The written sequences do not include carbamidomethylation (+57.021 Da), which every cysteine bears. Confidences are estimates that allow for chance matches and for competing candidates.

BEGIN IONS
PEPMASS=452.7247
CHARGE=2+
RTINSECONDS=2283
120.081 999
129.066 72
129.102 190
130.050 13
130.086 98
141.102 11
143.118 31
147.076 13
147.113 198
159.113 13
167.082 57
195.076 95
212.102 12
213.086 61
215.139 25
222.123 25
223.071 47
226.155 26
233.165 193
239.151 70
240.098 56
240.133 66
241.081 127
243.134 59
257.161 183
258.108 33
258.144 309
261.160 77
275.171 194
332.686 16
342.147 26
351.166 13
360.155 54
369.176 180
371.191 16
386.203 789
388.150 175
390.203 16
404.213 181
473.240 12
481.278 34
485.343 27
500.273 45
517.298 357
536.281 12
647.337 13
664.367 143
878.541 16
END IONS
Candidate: [Gln->pyro-Glu]-QEFLEQK
ID confidence: 99%
Mass error: +1.2 ppm
Intensity explained: 85%
Bond coverage: 5 of 6
Protein match: Charged multivesicular body protein 4a (CHMP4A, Q9BY43)
Residues: 37-43
Taxon: Homo sapiens
Observed mass: 903.435 Da
Stretches of unproven order: Q1-E2
Interpreted peaks: 120.081 (imm F), 129.102 (y1-H2O), 130.086 (y1-NH3), 147.113 (y1), 213.086 (a2), 215.139 (internal LE-CO), 223.071 (b2-H2O), 233.165 (internal FL-CO), 240.098 (internal EQ-H2O), 241.081 (b2), 243.134 (internal LE), 257.161 (y2-H2O), 258.108 (internal EQ), 258.144 (y2-NH3), 261.160 (internal FL), 275.171 (y2), 332.686 (y5++), 360.155 (a3), 371.191 (internal LEQ), 386.203 (y3-H2O), 388.150 (b3), 390.203 (internal EFL), 404.213 (y3), 500.273 (y4-NH3), 517.298 (y4), 647.337 (y5-NH3), 664.367 (y5)

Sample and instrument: The specimen is from Homo sapiens. The proteins were cleaved with trypsin. The data were collected using HCD fragmentation.